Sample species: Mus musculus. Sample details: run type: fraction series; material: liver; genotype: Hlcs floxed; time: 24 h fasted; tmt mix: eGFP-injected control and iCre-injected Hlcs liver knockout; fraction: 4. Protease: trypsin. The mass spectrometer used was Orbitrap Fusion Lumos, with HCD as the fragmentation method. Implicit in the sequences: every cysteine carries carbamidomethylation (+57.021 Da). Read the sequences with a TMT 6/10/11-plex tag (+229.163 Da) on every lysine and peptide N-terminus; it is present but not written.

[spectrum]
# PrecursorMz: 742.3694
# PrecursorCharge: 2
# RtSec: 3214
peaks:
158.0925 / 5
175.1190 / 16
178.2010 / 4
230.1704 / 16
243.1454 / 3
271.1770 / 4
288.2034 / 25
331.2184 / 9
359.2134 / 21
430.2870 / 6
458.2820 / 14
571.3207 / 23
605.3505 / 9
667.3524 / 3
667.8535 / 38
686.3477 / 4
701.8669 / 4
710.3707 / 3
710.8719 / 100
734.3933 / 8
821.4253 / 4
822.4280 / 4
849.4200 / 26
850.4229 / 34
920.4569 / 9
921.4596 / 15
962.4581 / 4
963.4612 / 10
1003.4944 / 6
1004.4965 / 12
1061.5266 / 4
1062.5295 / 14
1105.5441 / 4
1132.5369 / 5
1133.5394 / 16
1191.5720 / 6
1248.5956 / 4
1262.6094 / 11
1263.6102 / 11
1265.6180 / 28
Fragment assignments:
158.0925 y(1)-NH3
175.1190 y(1)
230.1704 intact tag
271.1770 y(2)-NH3
288.2034 y(2)
331.2184 a(1)
359.2134 b(1)
430.2870 a(2)
458.2820 b(2)
571.3207 y(5)-CH4SO
605.3505 b(3)
686.3477 y(6)-CH4SO
710.3707 precursor-CH4SO++
734.3933 b(4)
821.4253 a(5)
822.4280 a(5) 13C
849.4200 b(5)
920.4569 b(6)
962.4581 y(8)-CH4SO
1003.4944 b(7)-CH4SO
1061.5266 y(9)-CH4SO
1132.5369 b(8)-CH4SO
Rank 1: EVFEDAM(ox)EIR, firm
Modified residues: oxidation on M7 | Theoretical neutral mass: 1482.7227 Da | Error: +1.0 ppm | Share of listed intensity explained: 41% | Cleavages seen: 8 of 9 | Residues whose order the peaks leave open: M7-E8